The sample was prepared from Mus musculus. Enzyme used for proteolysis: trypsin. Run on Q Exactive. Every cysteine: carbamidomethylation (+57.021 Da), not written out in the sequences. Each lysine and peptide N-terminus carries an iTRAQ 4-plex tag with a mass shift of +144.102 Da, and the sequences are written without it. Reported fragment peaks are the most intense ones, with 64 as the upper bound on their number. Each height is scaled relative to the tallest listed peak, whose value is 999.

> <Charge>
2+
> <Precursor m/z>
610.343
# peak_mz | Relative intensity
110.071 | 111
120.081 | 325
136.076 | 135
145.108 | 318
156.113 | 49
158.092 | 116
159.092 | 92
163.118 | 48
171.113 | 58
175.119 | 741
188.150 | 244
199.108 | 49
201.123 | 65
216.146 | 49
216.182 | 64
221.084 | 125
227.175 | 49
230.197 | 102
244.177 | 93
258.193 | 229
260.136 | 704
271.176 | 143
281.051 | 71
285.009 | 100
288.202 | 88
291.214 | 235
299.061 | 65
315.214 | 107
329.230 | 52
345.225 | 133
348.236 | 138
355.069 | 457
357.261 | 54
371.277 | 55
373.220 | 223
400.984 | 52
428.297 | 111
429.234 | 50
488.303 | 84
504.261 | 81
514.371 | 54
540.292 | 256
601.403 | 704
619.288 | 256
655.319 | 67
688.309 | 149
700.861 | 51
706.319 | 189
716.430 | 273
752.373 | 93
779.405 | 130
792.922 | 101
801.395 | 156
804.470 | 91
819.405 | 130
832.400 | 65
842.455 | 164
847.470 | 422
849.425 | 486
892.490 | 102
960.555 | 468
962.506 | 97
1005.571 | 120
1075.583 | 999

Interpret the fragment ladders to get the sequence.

Taking the precursor at m/z 610.343 with its charge of 2+, we get a neutral mass of 1218.671 Da.

The y ions, taken from the C-terminus, build up from water plus a proton (19.018):
y1 175.119: +156.101 = R
y2 288.202: +113.083 = L/I
y4 514.371: +226.169 = tentatively L/I + L/I
y5 601.403: +87.032 = S
y6 716.430: +115.027 = D
y7 847.470: +131.040 = M
y8 960.555: +113.085 = L/I
Delta mass, final y ion to intact peptide (MH+): 259.12 = D with the terminal +144.10

From a start of one proton (1.007), the b ions read from the N-terminal end:
b1 260.136: +259.129 = D with the terminal +144.10
b2 373.220: +113.084 = L/I
b3 504.261: +131.041 = M
b4 619.288: +115.027 = D
b5 706.319: +87.031 = S
b6 819.405: +113.086 = L/I
The gap from the last b ion to the whole peptide (MH+, less water) is 382.26, which corresponds to a gap that this step does not resolve

The complement of y 288.202 lies 113.08 from b 819.405: L/I

The matched sequence, DIMDSLILR, has a theoretical mass of 1218.676 Da. Caveat: nothing in these steps tells L from I.

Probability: 99%
Interpreted peaks: [(145.108, "tag ion"), (158.092, "y1-NH3"), (175.119, "y1"), (201.123, "int(SL)"), (227.175, "int(LI)"), (260.136, "b1"), (271.176, "y2-NH3"), (288.202, "y2"), (345.225, "a2"), (373.220, "b2"), (429.234, "int(DSLI)"), (504.261, "b3"), (514.371, "y4"), (601.403, "y5"), (619.288, "b4"), (688.309, "b5-H2O"), (706.319, "b5"), (716.430, "y6"), (801.395, "b6-H2O"), (819.405, "b6"), (847.470, "y7"), (960.555, "y8")]